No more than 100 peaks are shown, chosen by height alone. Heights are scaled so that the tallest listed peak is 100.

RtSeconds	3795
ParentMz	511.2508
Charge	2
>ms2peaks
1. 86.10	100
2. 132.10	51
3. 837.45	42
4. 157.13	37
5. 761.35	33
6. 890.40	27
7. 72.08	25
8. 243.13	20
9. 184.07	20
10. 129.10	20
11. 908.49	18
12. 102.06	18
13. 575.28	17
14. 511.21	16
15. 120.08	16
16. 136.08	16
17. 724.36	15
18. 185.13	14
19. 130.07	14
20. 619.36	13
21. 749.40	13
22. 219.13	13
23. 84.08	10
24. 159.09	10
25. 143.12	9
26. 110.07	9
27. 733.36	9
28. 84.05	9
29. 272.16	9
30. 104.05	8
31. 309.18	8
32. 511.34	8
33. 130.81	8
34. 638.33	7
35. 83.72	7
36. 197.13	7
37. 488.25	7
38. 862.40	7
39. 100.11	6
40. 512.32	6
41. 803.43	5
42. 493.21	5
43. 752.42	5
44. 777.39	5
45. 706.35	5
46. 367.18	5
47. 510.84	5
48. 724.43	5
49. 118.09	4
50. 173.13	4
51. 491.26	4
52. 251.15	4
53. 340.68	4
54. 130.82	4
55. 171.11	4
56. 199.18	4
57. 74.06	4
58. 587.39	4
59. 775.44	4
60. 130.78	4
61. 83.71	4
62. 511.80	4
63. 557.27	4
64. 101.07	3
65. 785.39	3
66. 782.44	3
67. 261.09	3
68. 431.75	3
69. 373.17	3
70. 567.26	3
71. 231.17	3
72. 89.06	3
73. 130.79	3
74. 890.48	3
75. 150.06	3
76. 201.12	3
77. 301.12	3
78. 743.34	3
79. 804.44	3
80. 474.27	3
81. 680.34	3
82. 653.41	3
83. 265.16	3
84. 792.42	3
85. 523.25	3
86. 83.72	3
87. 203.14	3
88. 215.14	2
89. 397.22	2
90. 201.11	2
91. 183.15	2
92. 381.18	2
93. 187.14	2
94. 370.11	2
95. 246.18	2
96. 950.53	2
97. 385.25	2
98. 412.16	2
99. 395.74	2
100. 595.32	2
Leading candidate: TRTESWEL
Confidence in the match: 0.90
Other contenders: none found
PTMs: none | Chemical formula: C44H68N12O16 | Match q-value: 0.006 | Protein's organism: Homo sapiens
Assigned peaks:
m/z 74.06: a1
m/z 84.05: imm. E-H2O
m/z 86.10: imm. L/I
m/z 102.06: imm. E
m/z 132.10: y1
m/z 159.09: imm. W
m/z 243.13: y2-H2O
m/z 381.18: b6²⁺
m/z 488.25: b4
m/z 557.27: b5-H2O
m/z 575.28: b5
m/z 733.36: a6
m/z 743.34: b6-H2O
m/z 761.35: b6
m/z 862.40: a7
m/z 890.40: b7

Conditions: Species: Homo sapiens. Conditions of this sample: material: lung tumor tissue; clinical group: non-small cell lung carcinoma; extract: MHC class I immunoprecipitation (W6/32), eluted peptides. No protease step here; the peptides were measured undigested. Instrument of acquisition: orbitrap.